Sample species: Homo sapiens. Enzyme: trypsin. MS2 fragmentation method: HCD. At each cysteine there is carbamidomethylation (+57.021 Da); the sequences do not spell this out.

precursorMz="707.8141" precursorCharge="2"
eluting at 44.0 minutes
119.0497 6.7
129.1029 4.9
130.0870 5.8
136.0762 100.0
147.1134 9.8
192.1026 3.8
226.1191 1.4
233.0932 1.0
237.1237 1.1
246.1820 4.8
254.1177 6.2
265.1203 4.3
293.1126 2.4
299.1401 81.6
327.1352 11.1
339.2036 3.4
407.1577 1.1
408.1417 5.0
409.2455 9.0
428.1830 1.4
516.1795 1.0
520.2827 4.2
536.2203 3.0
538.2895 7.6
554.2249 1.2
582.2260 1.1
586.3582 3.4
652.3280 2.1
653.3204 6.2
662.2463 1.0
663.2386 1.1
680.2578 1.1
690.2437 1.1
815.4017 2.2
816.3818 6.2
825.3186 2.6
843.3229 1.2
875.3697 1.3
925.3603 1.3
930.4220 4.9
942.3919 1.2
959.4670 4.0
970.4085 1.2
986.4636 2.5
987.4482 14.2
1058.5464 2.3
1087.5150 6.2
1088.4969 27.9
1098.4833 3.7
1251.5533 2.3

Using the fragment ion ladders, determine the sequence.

The uncharged mass of the precursor at m/z 707.8141 (2+) is 1413.614 Da.

We read the y series from the C-terminus, starting from water plus a proton (19.018):
y1 147.1134: +128.0956 = K
y2 246.1820: +99.0686 = V
y3 409.2455: +163.0635 = Y
y4 538.2895: +129.0440 = possibly E
y5 653.3204: +115.0309 = D
y6 816.3818: +163.0614 = Y
y7 930.4220: +114.0402 = N
y8 987.4482: +57.0262 = G
y9 1088.4969: +101.0487 = T
y10 1251.5533: +163.0564 = Y
Between the last y ion and the whole peptide (MH+): 163.07 = Y

Reading the b ions from the N-terminus, with a proton (1.007) as the start:
b2 327.1352: +326.1279 = possibly Y + Y
b3 428.1830: +101.0478 = T

These singly charged ions give only part of the sequence: YYTGNYD<gap 129.0440>YVK.

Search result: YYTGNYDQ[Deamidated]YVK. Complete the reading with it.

The gap of 129.0440 is Q[Deamidated], calculated 129.043.
Total: 1413.609 Da calculated, 1413.614 Da from the precursor.

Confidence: 0.99
Annotation:
y_1: 147.1134
y_2: 246.1820
y_3: 409.2455
y_4: 538.2895
y_5: 653.3204
y_6: 816.3818
y_7: 930.4220
y_8: 987.4482
y_9: 1088.4969
y_10: 1251.5533
b_2: 327.1352
b_3: 428.1830
y_1-H2O: 129.1029
y_1-NH3: 130.0870
y_4-H2O: 520.2827
b_5-NH3: 582.2260
a_2: 299.1401
int(YT-CO): 237.1237
int(YT): 265.1203
int(Q[Deamidated]Y): 293.1126
int(YDQ[Deamidated]): 408.1417
immonium Y: 136.0762